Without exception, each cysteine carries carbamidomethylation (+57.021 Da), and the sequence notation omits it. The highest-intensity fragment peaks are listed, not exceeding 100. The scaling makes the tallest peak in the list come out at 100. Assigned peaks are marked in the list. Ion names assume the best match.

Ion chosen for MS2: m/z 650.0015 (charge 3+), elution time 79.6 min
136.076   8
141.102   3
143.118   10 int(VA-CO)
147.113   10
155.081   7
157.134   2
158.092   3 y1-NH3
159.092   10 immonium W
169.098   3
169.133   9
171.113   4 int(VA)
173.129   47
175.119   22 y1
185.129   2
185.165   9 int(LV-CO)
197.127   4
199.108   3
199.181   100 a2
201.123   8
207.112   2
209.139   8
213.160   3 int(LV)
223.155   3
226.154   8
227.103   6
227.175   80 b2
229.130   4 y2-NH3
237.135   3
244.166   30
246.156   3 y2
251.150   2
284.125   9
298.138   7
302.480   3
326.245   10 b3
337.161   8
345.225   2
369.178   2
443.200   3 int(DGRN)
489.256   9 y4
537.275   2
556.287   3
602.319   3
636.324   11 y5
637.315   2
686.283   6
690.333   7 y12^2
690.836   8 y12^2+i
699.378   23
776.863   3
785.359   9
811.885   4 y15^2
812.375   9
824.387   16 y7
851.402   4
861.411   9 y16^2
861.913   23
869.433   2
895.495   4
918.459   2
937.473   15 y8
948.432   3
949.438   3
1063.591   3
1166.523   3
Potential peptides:
1) ILVAGDGRNDIGMFGWAR, probability 0.99
Modified residues: none | Mass error: +2.1 ppm | Intensity explained: 52% | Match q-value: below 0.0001 | Order not fixed by the main ion series: A4-D6, G7-D10, G12-M13, G15-W16

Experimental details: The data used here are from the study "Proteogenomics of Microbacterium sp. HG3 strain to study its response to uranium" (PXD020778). Derived from Microbacterium sp. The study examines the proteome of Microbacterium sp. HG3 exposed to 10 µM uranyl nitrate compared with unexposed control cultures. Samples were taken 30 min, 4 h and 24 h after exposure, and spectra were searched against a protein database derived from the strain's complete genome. Conditions of this sample: strain: HG3. Proteins were digested with trypsin. Mass spectrometer: Q Exactive HF.